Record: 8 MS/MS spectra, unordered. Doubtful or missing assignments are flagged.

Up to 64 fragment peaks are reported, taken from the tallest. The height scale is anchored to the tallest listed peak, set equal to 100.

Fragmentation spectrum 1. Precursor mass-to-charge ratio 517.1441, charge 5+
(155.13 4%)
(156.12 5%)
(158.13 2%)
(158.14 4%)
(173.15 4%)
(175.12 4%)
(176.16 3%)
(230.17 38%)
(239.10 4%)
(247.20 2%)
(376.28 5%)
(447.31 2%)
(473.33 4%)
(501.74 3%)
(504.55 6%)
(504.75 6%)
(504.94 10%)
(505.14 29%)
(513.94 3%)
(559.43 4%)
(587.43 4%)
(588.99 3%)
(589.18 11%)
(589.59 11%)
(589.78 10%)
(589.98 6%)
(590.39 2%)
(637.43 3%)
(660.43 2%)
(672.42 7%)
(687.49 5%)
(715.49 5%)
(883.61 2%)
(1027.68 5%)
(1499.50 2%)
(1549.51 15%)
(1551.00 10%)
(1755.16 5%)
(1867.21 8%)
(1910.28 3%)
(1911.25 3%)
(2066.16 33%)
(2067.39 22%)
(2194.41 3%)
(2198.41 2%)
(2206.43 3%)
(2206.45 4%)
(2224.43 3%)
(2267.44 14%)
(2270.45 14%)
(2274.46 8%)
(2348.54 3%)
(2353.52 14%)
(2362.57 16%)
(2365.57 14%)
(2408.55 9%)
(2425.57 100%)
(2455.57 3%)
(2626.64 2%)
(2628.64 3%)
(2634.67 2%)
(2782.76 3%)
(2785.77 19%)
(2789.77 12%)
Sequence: [+229.1629]-K[+229.1629]QPVQK[+229.1629]GVK[+229.1629]PQAK[+229.1629]
Match confidence: 90%
Modifications: a TMT 6/10/11-plex tag on the N-terminus, a TMT 6/10/11-plex tag on K1, a TMT 6/10/11-plex tag on K6, a TMT 6/10/11-plex tag on K9 and a TMT 6/10/11-plex tag on K13
Monoisotopic mass: 2580.6817 Da
Precursor error: +0.9 ppm
Explained intensity: 16%
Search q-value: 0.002
Source protein: Nucleolar and coiled-body phosphoprotein 1 (NOLC1, Q14978)
Stretches of unproven order: P3-K9, P10-Q11
Fragment assignments:
230.17  tag ion
1867.21  y11
672.42  y4
376.28  y1
715.49  b2
687.49  a2
559.43  a1
587.43  b1
2206.43  b12
1910.28  b9
637.43  b9^3+
447.31  y2

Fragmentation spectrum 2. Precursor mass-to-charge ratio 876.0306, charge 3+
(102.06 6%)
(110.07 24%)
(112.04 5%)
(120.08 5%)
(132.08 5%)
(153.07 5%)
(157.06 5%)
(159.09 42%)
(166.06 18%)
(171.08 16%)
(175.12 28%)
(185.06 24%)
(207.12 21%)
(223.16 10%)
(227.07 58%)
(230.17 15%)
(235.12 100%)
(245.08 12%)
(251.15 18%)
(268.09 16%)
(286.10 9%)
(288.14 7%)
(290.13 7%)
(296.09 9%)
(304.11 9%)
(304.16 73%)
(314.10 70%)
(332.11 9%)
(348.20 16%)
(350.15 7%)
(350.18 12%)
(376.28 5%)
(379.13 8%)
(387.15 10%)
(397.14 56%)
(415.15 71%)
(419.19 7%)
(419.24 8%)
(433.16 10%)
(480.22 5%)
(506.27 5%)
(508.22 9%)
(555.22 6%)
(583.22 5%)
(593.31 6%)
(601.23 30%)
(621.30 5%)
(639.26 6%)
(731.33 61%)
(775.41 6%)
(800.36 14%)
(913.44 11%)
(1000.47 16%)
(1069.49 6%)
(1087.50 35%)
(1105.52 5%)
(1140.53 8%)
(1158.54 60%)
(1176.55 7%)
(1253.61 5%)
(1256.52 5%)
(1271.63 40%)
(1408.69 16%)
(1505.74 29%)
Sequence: [+42.0106]-SDSTWMSADPHLASSLS[+79.9663]PSQDER
Match confidence: 99%
Modifications: acetylation on the N-terminus and phosphorylation on S17
Monoisotopic mass: 2625.0690 Da
Precursor error: +0.4 ppm
Explained intensity: 76%
Source protein: Nucleolar protein 4-like (NOL4L, Q96MY1)
Stretches of unproven order: S1-D2, W5-L12, A13-S17, P18-Q20
Fragment assignments:
235.12  PH internal
304.16  y2
415.15  b4-H2O
314.10  b3-H2O
731.33  y6
1158.54  y11-H3PO4
227.07  b2-H2O
159.09  Imm-W
1271.63  y12-H3PO4
1087.50  y10-H3PO4
601.23  b5-H2O
1505.74  y14-H3PO4
175.12  y1
110.07  Imm-H
207.12  PH-CO internal
251.15  HL internal
348.20  PHL internal
1000.47  y9-H3PO4
1408.69  y13-H3PO4
800.36  y7-H3PO4
245.08  b2
913.44  y8-H3PO4
223.16  HL-CO internal
433.16  b4
332.11  b3
304.11  a3
419.24  PHLA internal
288.14  TW internal
419.19  y3
350.15  DPH internal
102.06  a1
593.31  PHLASS internal
506.27  PHLAS internal
1256.52  y11

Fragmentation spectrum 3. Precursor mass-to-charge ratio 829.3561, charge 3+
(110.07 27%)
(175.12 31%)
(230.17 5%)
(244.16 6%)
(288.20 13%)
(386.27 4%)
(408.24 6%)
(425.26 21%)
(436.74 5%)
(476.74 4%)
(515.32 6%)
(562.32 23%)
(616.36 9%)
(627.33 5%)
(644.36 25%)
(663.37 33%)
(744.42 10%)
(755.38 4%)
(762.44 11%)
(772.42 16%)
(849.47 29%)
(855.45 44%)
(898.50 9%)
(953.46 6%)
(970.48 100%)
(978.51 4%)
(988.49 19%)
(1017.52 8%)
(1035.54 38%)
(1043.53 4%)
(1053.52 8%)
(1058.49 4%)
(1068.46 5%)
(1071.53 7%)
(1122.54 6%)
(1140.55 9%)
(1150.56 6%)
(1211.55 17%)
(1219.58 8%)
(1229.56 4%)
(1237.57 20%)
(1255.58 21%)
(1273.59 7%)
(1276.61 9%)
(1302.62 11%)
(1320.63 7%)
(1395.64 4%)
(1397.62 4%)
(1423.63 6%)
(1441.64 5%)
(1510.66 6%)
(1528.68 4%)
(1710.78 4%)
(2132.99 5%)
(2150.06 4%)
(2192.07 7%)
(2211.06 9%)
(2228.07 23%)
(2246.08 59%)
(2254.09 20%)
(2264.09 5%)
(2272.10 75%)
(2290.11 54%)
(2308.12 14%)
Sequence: [+229.1629]-REEQT[+79.9663]DTS[+79.9663]DGESVTHHIR
Match confidence: 90%
Other possibilities: [+229.1629]-REEQTDT[+79.9663]S[+79.9663]DGESVTHHIR 10%
The peaks do not settle the modification site.
Modifications: a TMT 6/10/11-plex tag on the N-terminus, phosphorylation on T5 and phosphorylation on S8
Monoisotopic mass: 2485.0475 Da
Precursor error: -0.4 ppm
Explained intensity: 51%
Source protein: Guanine nucleotide-binding protein-like 1 (GNL1, P36915)
Stretches of unproven order: T5-D6, T7-S8
Fragment assignments under the best match:
970.48  b6-H3PO4
855.45  b5-H3PO4
1035.54  y9
663.37  y5
175.12  y1
849.47  y7
110.07  Imm-H
644.36  b3
562.32  y4
425.26  y3
772.42  b4
288.20  y2
762.44  y6
744.42  y6-H2O
616.36  a3
1017.52  y9-H2O
1219.58  y11-H3PO4
1071.53  b7-H3PO4
1320.63  y12-H3PO4
1150.56  y10
408.24  y3-NH3
515.32  b2
230.17  tag ion
1068.46  b6
627.33  b3-NH3
386.27  b1
978.51  y8

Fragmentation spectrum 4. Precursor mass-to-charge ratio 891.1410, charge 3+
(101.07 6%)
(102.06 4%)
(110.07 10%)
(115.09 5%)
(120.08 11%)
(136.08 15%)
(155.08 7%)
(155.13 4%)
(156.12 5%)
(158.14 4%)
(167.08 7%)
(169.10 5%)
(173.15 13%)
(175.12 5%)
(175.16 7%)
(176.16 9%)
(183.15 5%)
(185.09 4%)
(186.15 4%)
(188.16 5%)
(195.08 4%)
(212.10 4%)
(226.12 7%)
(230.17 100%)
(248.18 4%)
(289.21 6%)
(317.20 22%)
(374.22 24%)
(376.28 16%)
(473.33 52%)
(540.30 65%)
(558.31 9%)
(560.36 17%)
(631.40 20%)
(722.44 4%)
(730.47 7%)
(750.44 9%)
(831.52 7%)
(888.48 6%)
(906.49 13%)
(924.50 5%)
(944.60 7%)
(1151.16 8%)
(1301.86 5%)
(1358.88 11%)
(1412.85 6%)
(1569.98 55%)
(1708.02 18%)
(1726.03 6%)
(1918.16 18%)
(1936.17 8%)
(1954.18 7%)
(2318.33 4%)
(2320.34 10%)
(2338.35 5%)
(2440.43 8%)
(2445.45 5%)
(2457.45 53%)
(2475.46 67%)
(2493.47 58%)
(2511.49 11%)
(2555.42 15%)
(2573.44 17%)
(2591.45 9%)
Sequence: [+229.1629]-SGPS[+79.9663]PLSS[+79.9663]PNGK[+229.1629]LTVASPK[+229.1629]
Match confidence: 80%
Other possibilities: [+229.1629]-SGPS[+79.9663]PLS[+79.9663]SPNGK[+229.1629]LTVASPK[+229.1629] 15%
The peaks do not settle the modification site.
Source protein: Ankyrin repeat domain-containing protein 17 (ANKRD17, O75179)
Fragment assignments under the best match:
230.17  tag ion
540.30  b4-H3PO4
1569.98  y11
473.33  y2
374.22  b2
317.20  b1
631.40  y4
560.36  y3
376.28  y1
1358.88  y9
750.44  b6-H3PO4
1936.17  y15-H3PO4
944.60  y7
831.52  y6
730.47  y5
289.21  a1
1726.03  y13-H3PO4
1301.86  y8

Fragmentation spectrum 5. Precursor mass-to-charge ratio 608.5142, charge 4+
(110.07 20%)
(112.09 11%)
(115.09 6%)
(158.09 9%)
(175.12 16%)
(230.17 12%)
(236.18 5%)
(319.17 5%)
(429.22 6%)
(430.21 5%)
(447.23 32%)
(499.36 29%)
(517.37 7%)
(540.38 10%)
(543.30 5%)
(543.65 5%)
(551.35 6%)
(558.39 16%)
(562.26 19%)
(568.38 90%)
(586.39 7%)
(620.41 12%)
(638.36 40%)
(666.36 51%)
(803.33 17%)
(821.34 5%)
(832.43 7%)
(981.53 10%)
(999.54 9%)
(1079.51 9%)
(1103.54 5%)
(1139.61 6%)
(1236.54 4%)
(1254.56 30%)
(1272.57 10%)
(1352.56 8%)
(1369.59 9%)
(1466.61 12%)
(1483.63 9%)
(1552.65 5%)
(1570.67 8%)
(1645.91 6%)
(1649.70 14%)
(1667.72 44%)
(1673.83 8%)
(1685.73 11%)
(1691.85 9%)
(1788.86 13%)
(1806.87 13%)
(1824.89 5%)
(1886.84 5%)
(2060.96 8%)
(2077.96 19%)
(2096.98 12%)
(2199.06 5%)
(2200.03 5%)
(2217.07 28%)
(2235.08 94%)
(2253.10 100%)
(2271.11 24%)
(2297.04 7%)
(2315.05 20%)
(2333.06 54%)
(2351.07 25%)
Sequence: [+229.1629]-LRS[+79.9663]PSNDSAHRS[+79.9663]GDDQSGR
Match confidence: 50%
Other possibilities: [+229.1629]-LRS[+79.9663]PSNDS[+79.9663]AHRSGDDQSGR 45%
The peaks do not settle the modification site.
Source protein: Zinc finger CCCH domain-containing protein 13 (ZC3H13, Q5T200)
Fragment assignments under the best match:
568.38  b3-H3PO4
666.36  b3
1667.72  y16-H3PO4
638.36  a3
447.23  y4
1254.56  y12-H3PO4
499.36  b2
110.07  Imm-H
562.26  y5
803.33  y8-H3PO4
175.12  y1
230.17  tag ion
112.09  Imm-R-NH3
981.53  b7-H3PO4
158.09  y1-NH3
1483.63  y14-H3PO4
1369.59  y13-H3PO4
1079.51  b7
1570.67  y15-H3PO4
832.43  b5-H2O
1139.61  b9-H3PO4
429.22  y4-H2O
1886.84  b15-H3PO4
430.21  y4-NH3
319.17  y3

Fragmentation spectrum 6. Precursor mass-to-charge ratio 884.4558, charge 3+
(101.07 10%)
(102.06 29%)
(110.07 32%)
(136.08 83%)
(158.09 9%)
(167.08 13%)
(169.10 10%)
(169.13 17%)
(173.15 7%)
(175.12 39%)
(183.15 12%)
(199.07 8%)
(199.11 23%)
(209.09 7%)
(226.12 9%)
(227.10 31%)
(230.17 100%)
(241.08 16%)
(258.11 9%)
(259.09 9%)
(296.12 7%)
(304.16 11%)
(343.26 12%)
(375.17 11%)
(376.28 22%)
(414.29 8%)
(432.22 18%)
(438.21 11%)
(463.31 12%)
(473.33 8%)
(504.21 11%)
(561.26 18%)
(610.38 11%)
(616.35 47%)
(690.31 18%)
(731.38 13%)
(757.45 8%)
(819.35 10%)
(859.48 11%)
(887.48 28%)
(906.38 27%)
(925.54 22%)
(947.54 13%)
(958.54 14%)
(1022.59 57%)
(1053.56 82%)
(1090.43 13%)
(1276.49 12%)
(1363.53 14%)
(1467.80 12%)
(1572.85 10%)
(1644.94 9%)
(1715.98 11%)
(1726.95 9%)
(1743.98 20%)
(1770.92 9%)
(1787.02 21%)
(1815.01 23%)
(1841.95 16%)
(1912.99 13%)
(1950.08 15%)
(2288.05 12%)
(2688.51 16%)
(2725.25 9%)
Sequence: [+229.1629]-M[+15.9949]GSK[+229.1629]S[+79.9663]PGNTSQPPAFFSK[+229.1629]
Match confidence: 55%
Other possibilities: [+229.1629]-M[+15.9949]GSK[+229.1629]SPGNTS[+79.9663]QPPAFFSK[+229.1629] 10%; [+229.1629]-M[+15.9949]GS[+79.9663]K[+229.1629]SPGNTSQPPAFFSK[+229.1629] 10%; [+229.1629]-M[+15.9949]GSK[+229.1629]SPGNT[+79.9663]SQPPAFFSK[+229.1629] 10%
The peaks do not settle the modification site.
Source protein: Nuclear receptor corepressor 2 (NCOR2, Q9Y618)
Fragment assignments under the best match:
230.17  tag ion
1022.59  y7
925.54  y6
376.28  y1
947.54  b5-H3PO4
463.31  y2
610.38  y3
101.07  Imm-Q
757.45  y4

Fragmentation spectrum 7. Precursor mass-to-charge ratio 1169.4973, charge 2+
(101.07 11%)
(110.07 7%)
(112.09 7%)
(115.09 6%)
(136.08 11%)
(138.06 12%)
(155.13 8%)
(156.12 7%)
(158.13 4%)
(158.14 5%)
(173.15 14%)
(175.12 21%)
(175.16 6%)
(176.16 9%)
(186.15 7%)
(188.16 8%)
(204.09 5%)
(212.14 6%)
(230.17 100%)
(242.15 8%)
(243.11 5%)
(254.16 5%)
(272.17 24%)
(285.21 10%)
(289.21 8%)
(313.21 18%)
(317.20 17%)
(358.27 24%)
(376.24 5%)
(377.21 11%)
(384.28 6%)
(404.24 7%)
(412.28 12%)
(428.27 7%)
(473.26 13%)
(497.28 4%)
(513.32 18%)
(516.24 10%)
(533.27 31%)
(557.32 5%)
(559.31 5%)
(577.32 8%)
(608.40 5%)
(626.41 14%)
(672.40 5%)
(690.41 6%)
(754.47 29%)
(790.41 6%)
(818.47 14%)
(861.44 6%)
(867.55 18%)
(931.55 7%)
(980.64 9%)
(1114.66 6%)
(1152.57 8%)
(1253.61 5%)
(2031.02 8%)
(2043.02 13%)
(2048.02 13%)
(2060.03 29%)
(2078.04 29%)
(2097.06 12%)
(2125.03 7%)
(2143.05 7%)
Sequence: [+229.1629]-SSS[+79.9663]M[+15.9949]S[+79.9663]SLTGAYASGIPSSSR
Match confidence: 40%
Other possibilities: [+229.1629]-SSS[+79.9663]M[+15.9949]SS[+79.9663]LTGAYASGIPSSSR 35%; [+229.1629]-SSSM[+15.9949]S[+79.9663]S[+79.9663]LTGAYASGIPSSSR 10%; something else 15%
The peaks do not settle the modification site.
Source protein: Nuclear envelope pore membrane protein POM 121 (POM121, Q96HA1)
Fragment assignments under the best match:
230.17  tag ion
533.27  y5
175.12  y1
317.20  b1
473.26  b3-H3PO4
136.08  Imm-Y
516.24  y5-NH3
289.21  a1
1152.57  y12
404.24  b2
112.09  Imm-R-NH3
790.41  y8
861.44  y9
376.24  a2
1253.61  y13

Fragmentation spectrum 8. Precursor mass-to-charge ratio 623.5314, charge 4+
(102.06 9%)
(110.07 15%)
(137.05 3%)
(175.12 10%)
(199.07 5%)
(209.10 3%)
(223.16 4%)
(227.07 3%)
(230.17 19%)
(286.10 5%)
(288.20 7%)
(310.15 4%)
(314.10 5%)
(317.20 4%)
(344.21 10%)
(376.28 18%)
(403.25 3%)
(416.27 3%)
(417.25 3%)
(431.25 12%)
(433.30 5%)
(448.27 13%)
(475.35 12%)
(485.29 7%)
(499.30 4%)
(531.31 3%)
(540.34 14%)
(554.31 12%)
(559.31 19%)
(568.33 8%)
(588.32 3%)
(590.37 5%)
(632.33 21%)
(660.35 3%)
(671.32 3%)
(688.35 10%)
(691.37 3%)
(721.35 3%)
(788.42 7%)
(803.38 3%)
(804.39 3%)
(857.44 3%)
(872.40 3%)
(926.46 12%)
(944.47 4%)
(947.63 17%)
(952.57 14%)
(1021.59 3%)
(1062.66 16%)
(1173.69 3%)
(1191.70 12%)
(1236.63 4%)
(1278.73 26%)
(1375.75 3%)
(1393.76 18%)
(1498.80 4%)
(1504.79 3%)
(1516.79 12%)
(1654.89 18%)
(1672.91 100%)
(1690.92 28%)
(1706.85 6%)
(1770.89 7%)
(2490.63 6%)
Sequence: [+229.1629]-SVS[+79.9663]M[+15.9949]PAETAHISS[+79.9663]PHHELR
Match confidence: 60%
Other possibilities: [+229.1629]-SVSM[+15.9949]PAET[+79.9663]AHISS[+79.9663]PHHELR 20%; [+229.1629]-SVS[+79.9663]M[+15.9949]PAETAHIS[+79.9663]SPHHELR 5%
The peaks do not settle the modification site.
Source protein: Inactive rhomboid protein 1 (RHBDF1, Q96CC6)
Fragment assignments under the best match:
632.33  b4-H3PO4
230.17  tag ion
110.07  Imm-H
554.31  y4
175.12  y1
102.06  Imm-E
788.42  y6
288.20  y2
485.29  b3-H3PO4
317.20  b1
944.47  y8-H3PO4
416.27  b2
872.40  y15-H2O^2+
857.44  y7-H3PO4
691.37  y5
417.25  y3

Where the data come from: The sample was sourced from Homo sapiens. Protein cleavage by trypsin. Recorded on Q Exactive HF-X. Where isotope peaks gave a fragment's charge, it was converted to its singly charged m/z.